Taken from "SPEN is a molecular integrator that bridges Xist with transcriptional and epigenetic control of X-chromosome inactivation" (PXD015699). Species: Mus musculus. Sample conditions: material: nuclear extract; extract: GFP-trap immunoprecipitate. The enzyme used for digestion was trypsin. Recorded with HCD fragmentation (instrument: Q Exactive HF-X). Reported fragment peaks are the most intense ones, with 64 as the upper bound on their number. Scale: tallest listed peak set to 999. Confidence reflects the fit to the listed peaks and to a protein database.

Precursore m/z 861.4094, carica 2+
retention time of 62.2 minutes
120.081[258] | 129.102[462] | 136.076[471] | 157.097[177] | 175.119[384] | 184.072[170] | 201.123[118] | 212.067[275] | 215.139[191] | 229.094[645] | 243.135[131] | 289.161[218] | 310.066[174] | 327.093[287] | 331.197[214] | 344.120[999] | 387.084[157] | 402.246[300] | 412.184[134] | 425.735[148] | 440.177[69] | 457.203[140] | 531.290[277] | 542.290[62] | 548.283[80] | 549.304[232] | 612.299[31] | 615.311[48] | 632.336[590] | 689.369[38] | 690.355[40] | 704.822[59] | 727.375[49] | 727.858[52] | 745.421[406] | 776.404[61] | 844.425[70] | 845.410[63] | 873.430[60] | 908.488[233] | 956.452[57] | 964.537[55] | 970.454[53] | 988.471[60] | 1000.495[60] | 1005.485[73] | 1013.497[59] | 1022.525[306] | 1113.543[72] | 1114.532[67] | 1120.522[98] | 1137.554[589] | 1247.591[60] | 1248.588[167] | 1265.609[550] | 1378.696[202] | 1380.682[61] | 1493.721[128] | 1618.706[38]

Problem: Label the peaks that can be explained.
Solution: 136.08 is Y immonium | 175.12 is y1 | 212.07 is b2-NH3 | 215.14 is int. LT | 229.09 is b2 | 243.14 is int. EL | 289.16 is y2 | 327.09 is b3-NH3 | 344.12 is b3 | 402.25 is y3 | 440.18 is b4-NH3 | 457.20 is b4 | 531.29 is y4 | 615.31 is y5-NH3 | 632.34 is y5 | 745.42 is y6 | 908.49 is y7 | 1022.53 is y8 | 1120.52 is y9-NH3 | 1137.55 is y9 | 1247.59 is y10-H2O | 1248.59 is y10-NH3 | 1265.61 is y10 | 1378.70 is y11 | 1493.72 is y12

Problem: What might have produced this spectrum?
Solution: NNDLQDNYLTELNR
Confidence: 0.99
Other contenders: nothing close

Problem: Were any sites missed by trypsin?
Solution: Zero missed sites.

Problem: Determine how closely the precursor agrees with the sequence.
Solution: With a calculated m/z of 861.4081, the error comes to +1.5 ppm.

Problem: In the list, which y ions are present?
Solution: y1, y2, y3, y4, y5, y6, y7, y8, y9, y10, y11 and y12.

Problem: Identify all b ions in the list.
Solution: b2, b3 and b4.